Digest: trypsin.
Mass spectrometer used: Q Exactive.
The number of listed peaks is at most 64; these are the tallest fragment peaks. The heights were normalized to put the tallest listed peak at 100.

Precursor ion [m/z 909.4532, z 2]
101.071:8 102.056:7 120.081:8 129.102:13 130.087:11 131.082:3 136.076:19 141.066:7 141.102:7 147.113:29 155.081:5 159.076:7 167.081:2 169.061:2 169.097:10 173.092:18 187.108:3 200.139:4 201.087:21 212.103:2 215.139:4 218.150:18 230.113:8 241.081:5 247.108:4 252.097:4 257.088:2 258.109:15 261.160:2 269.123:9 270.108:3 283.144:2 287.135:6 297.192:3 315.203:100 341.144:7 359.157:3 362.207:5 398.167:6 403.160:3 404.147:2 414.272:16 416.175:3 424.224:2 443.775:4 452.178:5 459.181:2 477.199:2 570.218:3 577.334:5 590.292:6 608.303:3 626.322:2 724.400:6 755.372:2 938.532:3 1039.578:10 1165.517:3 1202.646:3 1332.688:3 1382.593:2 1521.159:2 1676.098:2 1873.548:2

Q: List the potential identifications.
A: AEGTQEYTTLFYVPAK
ID confidence: firm

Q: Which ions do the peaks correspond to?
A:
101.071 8 immonium Q
102.056 7 immonium E
120.081 8 immonium F
129.102 13 y1-18
130.087 11 y1-17
131.082 3 GT-28 internal
136.076 19 immonium Y
141.066 7 GT-18 internal
141.102 7 PA-28 internal
147.113 29 y1
155.081 5 unassigned
159.076 7 GT internal
167.081 2 unassigned
169.061 2 unassigned
169.097 10 PA internal
173.092 18 a2
187.108 3 unassigned
200.139 4 y2-18
201.087 21 b2
212.103 2 unassigned
215.139 4 TL internal
218.150 18 y2
230.113 8 a3
241.081 5 unassigned
247.108 4 unassigned
252.097 4 unassigned
257.088 2 unassigned
258.109 15 b3
261.160 2 LF internal
269.123 9 GTQ-18 internal
270.108 3 unassigned
283.144 2 unassigned
287.135 6 GTQ internal
297.192 3 y3-18
315.203 100 y3
341.144 7 b4-18
359.157 3 b4
362.207 5 TLF internal
398.167 6 unassigned
403.160 3 unassigned
404.147 2 unassigned
414.272 16 y4
416.175 3 EGTQ internal
424.224 2 LFY internal
443.775 4 unassigned
452.178 5 unassigned
459.181 2 unassigned
477.199 2 unassigned
570.218 3 unassigned
577.334 5 y5
590.292 6 unassigned
608.303 3 unassigned
626.322 2 unassigned
724.400 6 y6
755.372 2 unassigned
938.532 3 y8
1039.578 10 y9
1165.517 3 unassigned
1202.646 3 y10
1332.688 3 unassigned
1382.593 2 unassigned
1521.159 2 unassigned
1676.098 2 unassigned
1873.548 2 unassigned

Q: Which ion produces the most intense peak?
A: For m/z 315.203, the assignment is y3: the last 3 residues (PAK), charge 1+.

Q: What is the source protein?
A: Chaperone protein HtpG (htpG, A0AAE6M825, Treponema phagedenis), residues 280 to 295.

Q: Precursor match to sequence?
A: Expected m/z 909.4514; deviation +1.9 ppm.